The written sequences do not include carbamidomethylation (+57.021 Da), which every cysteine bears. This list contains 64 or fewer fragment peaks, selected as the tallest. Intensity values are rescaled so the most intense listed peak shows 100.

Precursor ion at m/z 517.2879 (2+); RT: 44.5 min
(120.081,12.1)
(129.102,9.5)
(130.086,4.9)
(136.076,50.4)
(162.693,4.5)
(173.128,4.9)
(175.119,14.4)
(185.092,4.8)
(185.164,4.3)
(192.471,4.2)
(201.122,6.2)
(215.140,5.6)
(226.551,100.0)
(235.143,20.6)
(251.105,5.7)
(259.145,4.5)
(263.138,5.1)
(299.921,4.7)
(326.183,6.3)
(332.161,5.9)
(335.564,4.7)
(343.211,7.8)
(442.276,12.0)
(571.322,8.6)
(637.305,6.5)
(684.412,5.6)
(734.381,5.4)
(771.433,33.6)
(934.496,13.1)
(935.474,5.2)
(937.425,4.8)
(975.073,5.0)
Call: VYSLEVPAR
Probability correct: 95%
Next best: -
Mods: none
Backbone bonds with an ion: 7 of 8
Order not fixed by the main ion series: P7-A8
Fragment assignments: 175.119 y1, 343.211 y3, 442.276 y4, 571.322 y5, 684.412 y6, 771.433 y7, 934.496 y8, 263.138 b2, 326.183 y3-17, 332.161 b3-18, 235.143 a2, 173.128 internal SL-28, 201.122 internal SL, 136.076 Imm-Y

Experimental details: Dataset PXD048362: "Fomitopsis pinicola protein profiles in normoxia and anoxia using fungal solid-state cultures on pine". The sample derives from Fomitopsis pinicola. Enzyme: trypsin. Run on Orbitrap Exploris 480.